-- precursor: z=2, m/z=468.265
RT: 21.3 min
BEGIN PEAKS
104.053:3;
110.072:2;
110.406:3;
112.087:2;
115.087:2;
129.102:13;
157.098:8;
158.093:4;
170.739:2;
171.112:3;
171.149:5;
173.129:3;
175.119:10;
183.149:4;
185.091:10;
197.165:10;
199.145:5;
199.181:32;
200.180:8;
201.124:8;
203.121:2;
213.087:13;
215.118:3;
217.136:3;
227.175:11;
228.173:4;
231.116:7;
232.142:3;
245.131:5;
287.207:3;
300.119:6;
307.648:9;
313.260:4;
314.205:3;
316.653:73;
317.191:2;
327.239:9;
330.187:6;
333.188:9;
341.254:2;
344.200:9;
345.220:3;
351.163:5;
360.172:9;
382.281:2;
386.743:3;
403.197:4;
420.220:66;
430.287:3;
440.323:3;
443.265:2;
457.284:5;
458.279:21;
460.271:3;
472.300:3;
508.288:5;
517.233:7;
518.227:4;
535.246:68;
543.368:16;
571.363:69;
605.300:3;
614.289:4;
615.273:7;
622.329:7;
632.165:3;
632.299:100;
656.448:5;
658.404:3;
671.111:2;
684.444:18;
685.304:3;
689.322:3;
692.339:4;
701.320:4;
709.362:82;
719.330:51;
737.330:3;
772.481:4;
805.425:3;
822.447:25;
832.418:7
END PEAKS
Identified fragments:
* 709.362 = y6
* 199.181 = a2
* 822.447 = y7
* 227.175 = b2
* 175.119 = y1
* 622.329 = y5
* 508.288 = y4
* 158.093 = y1-NH3
* 692.339 = y6-NH3
* 805.425 = y7-NH3
* 314.205 = b3
* 345.220 = y3
* 605.300 = y5-NH3
* 112.087 = R-NH3 immonium
Leading candidate: ILSNYGIR
Reliability: possible
Other possibilities: LLSNYGIR (possible)
These differ only by I and L, which have the same mass.
Likely co-fragmented peptide: KVVMIISPDSTGR, charge 3, m/z 468.26; its peaks: y2 232.142, b3 327.239, y3 333.188, y4 420.220, b4 458.279, y5 535.246, b5 571.363, y6 632.299, b6 684.444, y7 719.330, y8 832.418

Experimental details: The sample derives from Akkermansia muciniphila ATCC BAA-835. Conditions of this sample: strain: MucT (ATCC BAA-835); material: cells; medium: basal medium; treatment: vehicle control; time: 21 h. Peptides were produced with trypsin as the protease. Spectra were acquired by HCD fragmentation; the instrument was Orbitrap Exploris 480.